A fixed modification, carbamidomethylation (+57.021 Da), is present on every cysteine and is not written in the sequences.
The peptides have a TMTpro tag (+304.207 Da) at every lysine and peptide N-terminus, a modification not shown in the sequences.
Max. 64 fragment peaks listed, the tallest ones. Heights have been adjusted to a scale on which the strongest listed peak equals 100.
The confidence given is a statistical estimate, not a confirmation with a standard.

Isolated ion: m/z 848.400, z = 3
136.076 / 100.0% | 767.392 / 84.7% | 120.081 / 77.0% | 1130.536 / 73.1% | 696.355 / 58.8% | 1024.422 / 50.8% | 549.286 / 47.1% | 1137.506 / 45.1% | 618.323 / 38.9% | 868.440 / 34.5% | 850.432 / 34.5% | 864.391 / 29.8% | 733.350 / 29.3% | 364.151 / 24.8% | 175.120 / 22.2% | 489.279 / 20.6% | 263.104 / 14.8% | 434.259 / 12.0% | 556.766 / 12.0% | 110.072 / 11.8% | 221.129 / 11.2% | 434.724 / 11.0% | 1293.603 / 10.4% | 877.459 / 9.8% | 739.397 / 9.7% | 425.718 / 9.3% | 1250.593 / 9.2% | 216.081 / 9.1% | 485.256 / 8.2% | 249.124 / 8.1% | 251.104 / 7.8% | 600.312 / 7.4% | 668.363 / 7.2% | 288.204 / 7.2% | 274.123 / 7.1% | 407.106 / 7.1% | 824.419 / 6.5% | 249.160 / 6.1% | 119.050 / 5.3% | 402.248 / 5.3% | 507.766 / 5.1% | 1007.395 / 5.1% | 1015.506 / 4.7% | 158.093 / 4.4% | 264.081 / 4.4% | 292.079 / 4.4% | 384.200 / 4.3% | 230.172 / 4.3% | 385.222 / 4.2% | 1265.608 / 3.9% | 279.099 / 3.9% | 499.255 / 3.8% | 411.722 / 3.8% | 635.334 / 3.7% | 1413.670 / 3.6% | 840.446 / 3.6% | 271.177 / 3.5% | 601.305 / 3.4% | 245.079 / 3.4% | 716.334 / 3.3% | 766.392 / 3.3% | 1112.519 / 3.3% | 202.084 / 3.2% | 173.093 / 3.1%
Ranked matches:
  EDFATFDYILCMDESNLR (confidence 0.99)
Elemental formula: C105[13C]7H168N24[15N]2O37S2
Calculated monoisotopic mass: 2542.1681 Da
Matched intensity: 88%
Bonds covered: 17 of 17
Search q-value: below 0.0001
Protein: Low molecular weight phosphotyrosine protein phosphatase (Acp1, Q9D358)
Organism: Mus musculus
Observed mass: 2542.178 Da
Order not shown by the fragments: none
Peak assignments: immonium F 120.08, immonium Y 136.08, y1-NH3 158.09, internal AT 173.09, y1 175.12, internal SN 202.08, internal TF-CO 221.13, internal DE 245.08, internal TF 249.12, internal DY-CO 251.10, internal DF 263.10, y2-NH3 271.18, internal LC 274.12, internal DY 279.10, y2 288.20, internal CM 292.08, internal TFD 364.15, y3-NH3 385.22, y3 402.25, internal CMD 407.11, b1 434.26, y4 489.28, b2 549.29, y5-H2O 600.31, y5 618.32, a3 668.36, b3 696.36, y6 733.35, a4 739.40, b4 767.39, a5 840.45, b5-H2O 850.43, y7 864.39, b5 868.44, y8-NH3 1007.40, b6 1015.51, y8 1024.42, b7-H2O 1112.52, b7 1130.54, y9 1137.51, y10 1250.59, a8 1265.61, b8 1293.60

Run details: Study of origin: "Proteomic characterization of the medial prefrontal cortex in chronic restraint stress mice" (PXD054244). The sample was taken from Mus musculus. Recorded for this sample: material: medial prefrontal cortex. The protease used was trypsin. The instrument was Orbitrap Fusion Lumos.